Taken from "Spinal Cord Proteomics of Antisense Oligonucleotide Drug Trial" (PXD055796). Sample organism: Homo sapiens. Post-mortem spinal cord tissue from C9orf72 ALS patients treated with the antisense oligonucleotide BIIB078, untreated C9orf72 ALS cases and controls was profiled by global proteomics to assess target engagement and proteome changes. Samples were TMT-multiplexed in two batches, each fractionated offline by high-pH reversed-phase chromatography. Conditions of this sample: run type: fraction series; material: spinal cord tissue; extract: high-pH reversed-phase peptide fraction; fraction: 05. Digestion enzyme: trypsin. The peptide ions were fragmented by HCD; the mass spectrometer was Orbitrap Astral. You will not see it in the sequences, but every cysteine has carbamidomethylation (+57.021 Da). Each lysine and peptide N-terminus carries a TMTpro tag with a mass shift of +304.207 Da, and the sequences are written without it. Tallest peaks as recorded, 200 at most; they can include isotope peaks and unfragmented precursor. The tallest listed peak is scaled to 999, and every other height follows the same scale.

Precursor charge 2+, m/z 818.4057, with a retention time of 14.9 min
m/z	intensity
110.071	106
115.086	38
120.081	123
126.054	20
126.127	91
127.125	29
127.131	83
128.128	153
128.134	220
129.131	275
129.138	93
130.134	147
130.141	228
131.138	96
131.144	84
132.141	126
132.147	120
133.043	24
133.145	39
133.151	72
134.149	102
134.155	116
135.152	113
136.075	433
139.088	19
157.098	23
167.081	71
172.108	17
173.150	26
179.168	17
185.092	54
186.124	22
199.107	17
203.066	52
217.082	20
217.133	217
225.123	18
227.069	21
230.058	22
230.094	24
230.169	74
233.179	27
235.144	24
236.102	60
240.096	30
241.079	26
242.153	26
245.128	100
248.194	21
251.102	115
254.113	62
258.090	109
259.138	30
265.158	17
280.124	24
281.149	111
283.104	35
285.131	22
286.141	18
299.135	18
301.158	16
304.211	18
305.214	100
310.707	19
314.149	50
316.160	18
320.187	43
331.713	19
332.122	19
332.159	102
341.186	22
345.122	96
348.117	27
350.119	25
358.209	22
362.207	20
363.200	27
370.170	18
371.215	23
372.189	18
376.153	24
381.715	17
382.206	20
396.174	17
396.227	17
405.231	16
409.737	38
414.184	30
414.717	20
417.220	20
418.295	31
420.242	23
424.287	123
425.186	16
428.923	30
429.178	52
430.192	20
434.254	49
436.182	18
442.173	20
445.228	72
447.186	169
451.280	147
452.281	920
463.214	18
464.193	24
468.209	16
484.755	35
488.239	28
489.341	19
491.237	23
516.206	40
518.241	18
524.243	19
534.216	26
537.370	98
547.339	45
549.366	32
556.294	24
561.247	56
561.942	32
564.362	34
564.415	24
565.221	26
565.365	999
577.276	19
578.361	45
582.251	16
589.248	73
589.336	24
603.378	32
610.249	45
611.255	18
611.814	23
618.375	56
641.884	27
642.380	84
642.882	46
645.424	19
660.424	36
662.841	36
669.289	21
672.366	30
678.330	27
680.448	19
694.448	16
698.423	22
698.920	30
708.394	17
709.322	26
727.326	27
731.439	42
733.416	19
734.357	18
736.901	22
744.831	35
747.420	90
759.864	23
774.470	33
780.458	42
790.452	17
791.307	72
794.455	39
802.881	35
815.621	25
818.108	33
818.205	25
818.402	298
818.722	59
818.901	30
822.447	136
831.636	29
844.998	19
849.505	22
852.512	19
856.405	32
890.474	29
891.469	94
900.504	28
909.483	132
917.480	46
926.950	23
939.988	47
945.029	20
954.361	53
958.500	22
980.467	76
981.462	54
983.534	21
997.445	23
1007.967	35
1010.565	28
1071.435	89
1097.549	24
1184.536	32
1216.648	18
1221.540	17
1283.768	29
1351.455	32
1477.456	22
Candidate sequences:
1. FIPCSPFSDYV (98%)
Formula: C71[13C]7H111N13[15N]2O21S; Monoisotopic mass: 1634.7975 Da; Explained intensity: 61%; Backbone bonds with an ion: 6 of 10; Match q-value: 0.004; Protein's organism: Homo sapiens; Observed mass: 1634.797 Da; Stretches of unproven order: P3-C4, P6-S8, Y10-V11
Annotated peaks:
120.081  Imm-F
126.127  tag reporter
127.125  tag reporter
127.131  tag reporter
128.128  tag reporter
128.134  tag reporter
129.131  tag reporter
129.138  tag reporter
130.134  tag reporter
130.141  tag reporter
131.138  tag reporter
131.144  tag reporter
132.141  tag reporter
132.147  tag reporter
133.043  Imm-C(cam)
133.145  tag reporter
133.151  tag reporter
134.149  tag reporter
134.155  tag reporter
135.152  tag reporter
136.075  Imm-Y
157.098  int SP-CO
167.081  int SP-H2O
185.092  int SP
203.066  int SD
217.133  int PF-CO
230.094  int PC-CO
245.128  int PF
258.090  int PC
281.149  y2
305.214  intact tag
314.149  int SPF-H2O
332.159  int SPF
345.122  int PCS
396.174  y3
424.287  a1
442.173  int PCSP
447.186  int PFSD
452.281  b1
537.370  a2
565.365  b2
610.249  int PFSDY
611.255  int PFSDY M+1
709.322  y6-H2O
727.326  y6
794.455  a4
818.402  p²⁺
818.901  p²⁺ M+1
822.447  b4
891.469  b5-H2O
909.483  b5
1071.435  y9
1184.536  y10